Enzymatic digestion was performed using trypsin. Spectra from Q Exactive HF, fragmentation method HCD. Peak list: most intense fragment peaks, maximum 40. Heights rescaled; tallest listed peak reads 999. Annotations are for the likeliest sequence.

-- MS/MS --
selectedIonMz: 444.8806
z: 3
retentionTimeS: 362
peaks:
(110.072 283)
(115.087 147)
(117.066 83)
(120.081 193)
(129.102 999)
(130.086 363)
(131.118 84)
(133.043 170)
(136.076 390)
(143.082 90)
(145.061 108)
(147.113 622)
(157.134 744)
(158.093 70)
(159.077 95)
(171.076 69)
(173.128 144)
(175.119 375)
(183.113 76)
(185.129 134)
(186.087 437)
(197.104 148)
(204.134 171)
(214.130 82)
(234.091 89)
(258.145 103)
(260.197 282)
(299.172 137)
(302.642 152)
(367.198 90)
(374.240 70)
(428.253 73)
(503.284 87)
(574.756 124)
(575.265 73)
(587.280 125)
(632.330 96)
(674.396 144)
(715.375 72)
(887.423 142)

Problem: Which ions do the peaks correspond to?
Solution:
ion	m/z
y1+	147.11
y3+	367.20
y5+	587.28
y6+	715.38
y8+	887.42
y10++	574.76
b2+	185.13
y1-H2O+	129.10
y1-NH3+	130.09
a2+	157.13
imm(C(cam))	133.04
imm(Y)	136.08

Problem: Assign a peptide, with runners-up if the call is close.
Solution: ALC[Carbamidomethyl]TGDKGYGYK
How sure: near certain
Next best: none

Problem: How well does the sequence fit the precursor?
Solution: Against the calculated m/z of 444.8799, the error is +1.5 ppm.

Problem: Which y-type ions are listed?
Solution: y1, y3, y5, y6, y8 and y10.

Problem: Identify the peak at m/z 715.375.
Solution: Assignment for m/z 715.375: y6+, i.e. the last 6 residues (KGYGYK), charge 1+.